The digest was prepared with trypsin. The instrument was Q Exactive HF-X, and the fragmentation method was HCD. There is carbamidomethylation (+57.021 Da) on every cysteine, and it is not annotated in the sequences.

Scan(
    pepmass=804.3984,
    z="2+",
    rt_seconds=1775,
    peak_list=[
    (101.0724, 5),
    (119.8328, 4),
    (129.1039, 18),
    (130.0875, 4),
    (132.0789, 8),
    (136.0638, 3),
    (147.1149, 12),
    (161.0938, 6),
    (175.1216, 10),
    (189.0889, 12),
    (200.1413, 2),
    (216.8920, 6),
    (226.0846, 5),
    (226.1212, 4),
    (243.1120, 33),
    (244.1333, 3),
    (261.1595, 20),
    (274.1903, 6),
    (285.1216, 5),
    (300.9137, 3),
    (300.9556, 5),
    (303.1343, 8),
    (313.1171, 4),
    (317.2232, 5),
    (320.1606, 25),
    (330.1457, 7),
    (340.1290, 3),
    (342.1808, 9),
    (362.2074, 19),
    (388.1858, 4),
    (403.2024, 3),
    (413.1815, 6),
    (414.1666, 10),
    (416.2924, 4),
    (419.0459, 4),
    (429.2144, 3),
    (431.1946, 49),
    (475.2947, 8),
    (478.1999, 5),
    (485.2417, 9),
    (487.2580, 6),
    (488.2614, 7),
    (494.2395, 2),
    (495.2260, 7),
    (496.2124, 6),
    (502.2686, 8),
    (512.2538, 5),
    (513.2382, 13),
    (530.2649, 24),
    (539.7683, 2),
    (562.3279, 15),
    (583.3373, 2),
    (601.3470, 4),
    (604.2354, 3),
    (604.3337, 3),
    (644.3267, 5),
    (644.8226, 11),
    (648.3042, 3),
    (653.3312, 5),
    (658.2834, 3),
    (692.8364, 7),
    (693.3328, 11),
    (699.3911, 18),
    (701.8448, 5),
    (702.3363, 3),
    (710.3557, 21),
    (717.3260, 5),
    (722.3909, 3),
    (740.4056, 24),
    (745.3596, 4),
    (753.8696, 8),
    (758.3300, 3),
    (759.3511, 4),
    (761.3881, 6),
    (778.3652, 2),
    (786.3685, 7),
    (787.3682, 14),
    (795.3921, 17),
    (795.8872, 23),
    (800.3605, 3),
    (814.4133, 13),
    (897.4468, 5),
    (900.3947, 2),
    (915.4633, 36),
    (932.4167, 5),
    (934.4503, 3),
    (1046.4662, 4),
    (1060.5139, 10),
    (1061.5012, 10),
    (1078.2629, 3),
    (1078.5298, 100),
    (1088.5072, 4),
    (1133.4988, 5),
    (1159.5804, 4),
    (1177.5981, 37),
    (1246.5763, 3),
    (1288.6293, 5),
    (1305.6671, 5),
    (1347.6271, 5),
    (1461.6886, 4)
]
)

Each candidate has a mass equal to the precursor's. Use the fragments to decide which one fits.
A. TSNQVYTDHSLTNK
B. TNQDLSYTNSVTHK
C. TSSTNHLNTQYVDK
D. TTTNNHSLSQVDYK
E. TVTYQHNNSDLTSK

Final answer: A, TSNQVYTDHSLTNK. How many b and y ions does each candidate match? 25 for A, 3 for B, 5 for C, 3 for D and 3 for E.

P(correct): 0.99
Fragment matches: Q immonium 101.0724, y(1)-H2O 129.1039, y(1)-NH3 130.0875, y(1) 147.1149, a(2) 161.0938, b(2) 189.0889, int(NQ) 243.1120, y(2)-NH3 244.1333, y(2) 261.1595, b(3)-H2O 285.1216, b(3) 303.1343, int(SNQ) 330.1457, int(DHS) 340.1290, int(NQV) 342.1808, y(3) 362.2074, b(4)-H2O 413.1815, b(4)-NH3 414.1666, int(SNQV) 429.2144, b(4) 431.1946, y(4) 475.2947, a(5) 502.2686, b(5)-H2O 512.2538, b(5)-NH3 513.2382, b(5) 530.2649, y(9)++ 539.7683, y(5) 562.3279, y(11)-H2O++ 644.3267, y(11)-NH3++ 644.8226, y(11)++ 653.3312, b(6) 693.3328, y(6) 699.3911, y(12)-NH3++ 701.8448, y(12)++ 710.3557, y(13)-NH3++ 745.3596, y(13)++ 753.8696, precursor-H2O++ 795.3921, precursor-NH3++ 795.8872, y(7) 814.4133, y(8)-H2O 897.4468, y(8) 915.4633, b(9) 1046.4662, y(9)-H2O 1060.5139, y(9)-NH3 1061.5012, y(9) 1078.5298, b(10) 1133.4988, y(10)-H2O 1159.5804, y(10) 1177.5981, b(11) 1246.5763, y(11)-NH3 1288.6293, y(11) 1305.6671, b(12) 1347.6271, b(13) 1461.6886